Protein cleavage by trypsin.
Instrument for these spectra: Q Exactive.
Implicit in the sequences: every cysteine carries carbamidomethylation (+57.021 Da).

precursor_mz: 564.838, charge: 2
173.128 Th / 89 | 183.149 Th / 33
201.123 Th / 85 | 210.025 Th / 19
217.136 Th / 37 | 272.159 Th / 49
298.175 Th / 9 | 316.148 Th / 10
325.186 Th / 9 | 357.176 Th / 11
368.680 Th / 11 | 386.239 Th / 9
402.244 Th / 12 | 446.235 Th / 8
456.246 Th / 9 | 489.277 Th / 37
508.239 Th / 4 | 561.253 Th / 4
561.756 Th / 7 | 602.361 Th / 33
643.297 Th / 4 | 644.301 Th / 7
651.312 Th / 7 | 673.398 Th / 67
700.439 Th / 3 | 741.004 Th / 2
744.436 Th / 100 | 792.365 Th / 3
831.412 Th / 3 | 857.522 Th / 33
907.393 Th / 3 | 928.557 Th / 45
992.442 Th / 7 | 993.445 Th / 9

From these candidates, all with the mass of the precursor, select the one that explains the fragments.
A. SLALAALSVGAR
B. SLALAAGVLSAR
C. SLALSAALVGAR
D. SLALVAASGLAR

A
In terms of matched b and y ions, the counts are 9 for A, 7 for B, 6 for C and 5 for D.

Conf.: confident
Peak identities: a2 (173.128), b2 (201.123), b3 (272.159), y4 (402.244), y5 (489.277), y6 (602.361), y7 (673.398), y8 (744.436), y9 (857.522), y10 (928.557)